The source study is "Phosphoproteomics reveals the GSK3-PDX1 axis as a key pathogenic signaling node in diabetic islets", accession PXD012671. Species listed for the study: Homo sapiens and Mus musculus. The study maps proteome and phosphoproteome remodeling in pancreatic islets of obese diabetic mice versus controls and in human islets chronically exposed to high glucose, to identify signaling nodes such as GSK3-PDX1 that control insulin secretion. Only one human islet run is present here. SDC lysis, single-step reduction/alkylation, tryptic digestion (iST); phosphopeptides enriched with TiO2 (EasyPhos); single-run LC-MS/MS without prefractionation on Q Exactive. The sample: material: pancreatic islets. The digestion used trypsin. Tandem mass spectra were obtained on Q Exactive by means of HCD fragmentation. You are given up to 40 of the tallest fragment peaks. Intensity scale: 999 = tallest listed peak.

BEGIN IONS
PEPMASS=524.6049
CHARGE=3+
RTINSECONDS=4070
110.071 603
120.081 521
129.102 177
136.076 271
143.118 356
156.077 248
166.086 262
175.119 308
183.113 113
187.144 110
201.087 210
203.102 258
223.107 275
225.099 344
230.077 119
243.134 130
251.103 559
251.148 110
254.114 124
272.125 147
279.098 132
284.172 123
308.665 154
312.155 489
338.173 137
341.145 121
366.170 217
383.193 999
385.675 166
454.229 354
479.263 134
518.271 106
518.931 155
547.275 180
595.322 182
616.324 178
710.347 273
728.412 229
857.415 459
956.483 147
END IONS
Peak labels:
- y1+, 175.12
- y4+, 595.32
- y5+, 710.35
- y6+, 857.42
- y7+, 956.48
- y8++, 547.28
- b4+, 479.26
- b5+, 616.32
- b5++, 308.67
- a2+, 225.10
- precursor-NH3+++, 518.93
- H immonium, 110.07
- F immonium, 120.08
- Y immonium, 136.08
Best hit: N[Deamidated]HLLHVFDEYKR (fairly confident, 95%)
PTMs: deamidation on N1
Molecular formula: C72H106N20O20
Calculated monoisotopic mass: 1570.7892 Da
Precursor error: +2.3 ppm
Share of listed intensity explained: 38%
Residues the ladder does not order: N1-L4, E9-K11